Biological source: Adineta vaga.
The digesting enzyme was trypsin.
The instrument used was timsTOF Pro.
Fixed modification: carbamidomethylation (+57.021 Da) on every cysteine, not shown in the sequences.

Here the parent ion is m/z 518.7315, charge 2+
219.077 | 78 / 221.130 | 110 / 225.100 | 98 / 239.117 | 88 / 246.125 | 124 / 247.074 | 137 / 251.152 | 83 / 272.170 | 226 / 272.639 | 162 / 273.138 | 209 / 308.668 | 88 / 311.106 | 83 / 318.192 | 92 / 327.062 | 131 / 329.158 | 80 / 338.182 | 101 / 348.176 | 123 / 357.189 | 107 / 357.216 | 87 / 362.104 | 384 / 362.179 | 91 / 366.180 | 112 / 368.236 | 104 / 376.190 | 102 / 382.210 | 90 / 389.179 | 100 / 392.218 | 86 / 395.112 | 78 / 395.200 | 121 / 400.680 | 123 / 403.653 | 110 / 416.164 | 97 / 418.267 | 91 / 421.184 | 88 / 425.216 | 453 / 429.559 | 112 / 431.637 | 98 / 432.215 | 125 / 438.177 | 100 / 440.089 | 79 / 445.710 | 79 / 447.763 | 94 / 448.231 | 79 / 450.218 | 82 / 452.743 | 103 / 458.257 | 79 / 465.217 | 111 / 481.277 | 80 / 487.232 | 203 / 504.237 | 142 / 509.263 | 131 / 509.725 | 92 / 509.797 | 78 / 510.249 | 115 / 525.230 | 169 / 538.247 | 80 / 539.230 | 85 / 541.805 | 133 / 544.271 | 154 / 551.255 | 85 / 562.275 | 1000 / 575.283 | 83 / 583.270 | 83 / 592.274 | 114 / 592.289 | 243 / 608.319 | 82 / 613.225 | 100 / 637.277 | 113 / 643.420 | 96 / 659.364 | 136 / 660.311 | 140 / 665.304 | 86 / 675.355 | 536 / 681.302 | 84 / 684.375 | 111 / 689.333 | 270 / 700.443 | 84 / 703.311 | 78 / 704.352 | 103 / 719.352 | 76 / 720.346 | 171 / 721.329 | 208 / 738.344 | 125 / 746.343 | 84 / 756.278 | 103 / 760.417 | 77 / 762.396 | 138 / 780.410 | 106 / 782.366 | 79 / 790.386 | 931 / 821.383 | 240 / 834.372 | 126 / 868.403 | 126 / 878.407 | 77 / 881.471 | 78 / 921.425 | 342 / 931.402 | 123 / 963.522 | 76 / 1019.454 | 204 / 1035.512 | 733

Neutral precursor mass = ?
1035.448 Da, which is the difference m/z − 1.00728 multiplied by 2.

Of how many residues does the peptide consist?
8 amino acid residues.

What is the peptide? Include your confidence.
DMDIHSYR (prob. 0.99)

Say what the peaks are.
[(338.182, "y_2"), (425.216, "y_3"), (562.275, "y_4"), (675.355, "y_5"), (790.386, "y_6"), (921.425, "y_7"), (247.074, "b_2"), (362.104, "b_3"), (544.271, "y_4-H2O"), (272.639, "y_4-H2O^2"), (219.077, "a_2"), (509.725, "p-H2O^2"), (366.180, "int. DIH")]

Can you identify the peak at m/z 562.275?
The signal at m/z 562.275 is annotated y_4: the last 4 residues (HSYR), charge 1+.